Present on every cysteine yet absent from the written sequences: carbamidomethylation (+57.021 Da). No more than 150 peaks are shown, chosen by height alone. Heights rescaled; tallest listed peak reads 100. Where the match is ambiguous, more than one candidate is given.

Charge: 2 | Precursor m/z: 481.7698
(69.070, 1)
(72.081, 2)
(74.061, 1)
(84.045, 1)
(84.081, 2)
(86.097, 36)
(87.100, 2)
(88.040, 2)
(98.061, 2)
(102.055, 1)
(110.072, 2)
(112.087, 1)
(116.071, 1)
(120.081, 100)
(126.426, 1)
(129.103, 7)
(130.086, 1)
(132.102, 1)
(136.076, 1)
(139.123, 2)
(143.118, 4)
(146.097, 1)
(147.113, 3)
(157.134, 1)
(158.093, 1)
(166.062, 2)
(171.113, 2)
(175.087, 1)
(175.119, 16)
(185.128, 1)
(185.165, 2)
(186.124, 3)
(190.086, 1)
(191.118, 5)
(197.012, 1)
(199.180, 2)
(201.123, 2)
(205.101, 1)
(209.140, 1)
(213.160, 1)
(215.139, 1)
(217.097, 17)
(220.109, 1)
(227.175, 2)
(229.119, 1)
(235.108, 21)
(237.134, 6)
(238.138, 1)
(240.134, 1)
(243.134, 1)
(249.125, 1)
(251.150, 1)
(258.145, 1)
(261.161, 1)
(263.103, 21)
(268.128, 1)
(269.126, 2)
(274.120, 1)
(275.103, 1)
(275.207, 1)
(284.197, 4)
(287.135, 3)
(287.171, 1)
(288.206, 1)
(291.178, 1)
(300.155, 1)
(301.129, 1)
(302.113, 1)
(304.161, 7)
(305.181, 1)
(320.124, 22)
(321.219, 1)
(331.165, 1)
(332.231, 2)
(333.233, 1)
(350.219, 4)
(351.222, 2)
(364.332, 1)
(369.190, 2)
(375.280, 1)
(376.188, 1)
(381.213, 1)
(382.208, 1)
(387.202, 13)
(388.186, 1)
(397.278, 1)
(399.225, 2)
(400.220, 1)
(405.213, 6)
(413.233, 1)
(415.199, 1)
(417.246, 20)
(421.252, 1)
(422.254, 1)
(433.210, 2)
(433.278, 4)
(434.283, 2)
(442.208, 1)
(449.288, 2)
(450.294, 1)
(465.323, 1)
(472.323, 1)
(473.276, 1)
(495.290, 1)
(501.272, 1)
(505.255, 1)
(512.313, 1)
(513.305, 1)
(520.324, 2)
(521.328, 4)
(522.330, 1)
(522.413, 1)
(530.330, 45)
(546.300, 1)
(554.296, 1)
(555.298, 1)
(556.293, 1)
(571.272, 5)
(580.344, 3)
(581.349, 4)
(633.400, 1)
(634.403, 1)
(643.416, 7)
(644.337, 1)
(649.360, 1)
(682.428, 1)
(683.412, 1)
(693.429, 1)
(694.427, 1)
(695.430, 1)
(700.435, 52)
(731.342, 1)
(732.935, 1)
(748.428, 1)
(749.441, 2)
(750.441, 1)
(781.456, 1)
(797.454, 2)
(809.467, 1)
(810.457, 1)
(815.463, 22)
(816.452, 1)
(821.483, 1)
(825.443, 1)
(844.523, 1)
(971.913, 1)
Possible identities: {"FDGLLIER": 0.99}
Mods: none
Formula: C44H71N11O13
Calculated monoisotopic mass: 961.5233 Da
Error: +1.8 ppm
Explained intensity: 73%
Backbone bonds with an ion: 7 of 7
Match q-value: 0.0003
Species: Sordaria macrospora
Residues whose order the peaks leave open: none
Assignments: imm. F 120.08, y6 700.44, y4 530.33, imm. L/I 86.10, y7 815.46, b3 320.12, b2 263.10, a2 235.11, y3 417.25, y1 175.12, y5 643.42, y2 304.16, a4 405.21, internal GLL 284.20, internal GL-CO 143.12, y2-NH3 287.14, y7-H2O++ 399.23, imm. D 88.04, y7-H2O 797.45, internal LL-CO 199.18, b4 433.21, internal GL 171.11, imm. L/I iso1 87.10, internal LL 227.18, y3-NH3 400.22, y4-NH3 513.31, y1-NH3 158.09, imm. E-H2O 84.05, internal IE 243.13, internal IE-CO 215.14, y6-NH3 683.41, imm. E 102.06, internal GLLI 397.28, b4-H2O 415.20, b3-H2O 302.11, y6-H2O 682.43, imm. R-NH3 112.09

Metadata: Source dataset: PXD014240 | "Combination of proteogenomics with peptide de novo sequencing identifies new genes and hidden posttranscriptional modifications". Species of origin: Sordaria macrospora. Sample details: strain: R19027 (wild type); genotype: wild type; genome: PRJNA391581; material: mycelium; time: 7 days; medium: BMM liquid medium; method: trypsin digestion, pH 8. Proteins were digested with trypsin.